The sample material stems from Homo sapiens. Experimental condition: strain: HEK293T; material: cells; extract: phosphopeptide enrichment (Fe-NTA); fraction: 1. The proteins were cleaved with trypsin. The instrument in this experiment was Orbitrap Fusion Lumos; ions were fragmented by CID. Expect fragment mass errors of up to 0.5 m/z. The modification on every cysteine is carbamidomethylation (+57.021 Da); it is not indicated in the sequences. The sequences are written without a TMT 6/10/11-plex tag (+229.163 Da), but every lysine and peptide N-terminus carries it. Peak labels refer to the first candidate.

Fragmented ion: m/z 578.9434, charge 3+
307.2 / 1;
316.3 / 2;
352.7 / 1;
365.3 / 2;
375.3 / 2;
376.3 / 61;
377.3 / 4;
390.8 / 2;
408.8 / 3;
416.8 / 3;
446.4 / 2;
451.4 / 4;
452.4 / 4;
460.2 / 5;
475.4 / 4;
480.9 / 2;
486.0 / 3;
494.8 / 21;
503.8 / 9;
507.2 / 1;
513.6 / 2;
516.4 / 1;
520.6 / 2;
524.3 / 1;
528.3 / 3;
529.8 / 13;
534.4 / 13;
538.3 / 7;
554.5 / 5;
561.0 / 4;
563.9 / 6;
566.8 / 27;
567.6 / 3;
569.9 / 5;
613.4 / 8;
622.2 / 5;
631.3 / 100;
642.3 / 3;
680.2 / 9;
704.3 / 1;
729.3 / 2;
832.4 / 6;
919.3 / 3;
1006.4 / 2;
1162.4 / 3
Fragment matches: 376.3 = y1 | 475.4 = y2 | 642.3 = y3 | 365.3 = y4 2+ | 408.8 = y5 2+ | 832.4 = b5 | 416.8 = b5 2+ | 919.3 = b6 | 460.2 = b6 2+ | 1006.4 = b7 | 503.8 = b7 2+ | 680.2 = b10 2+ | 451.4 = b6-H2O 2+ | 494.8 = b7-H2O 2+ | 538.3 = b8-H2O 2+ | 1162.4 = b9-H3PO4 | 377.3 = y1 iso1
Ranked matches: {"SEEEQSSSS(ph)VK": "55%", "SEEEQSSS(ph)SVK": "45%"}
Localization is not certain.
Protein match: Heterogeneous nuclear ribonucleoproteins C1/C2 (HNRNPC, P07910); Position in protein: 233-243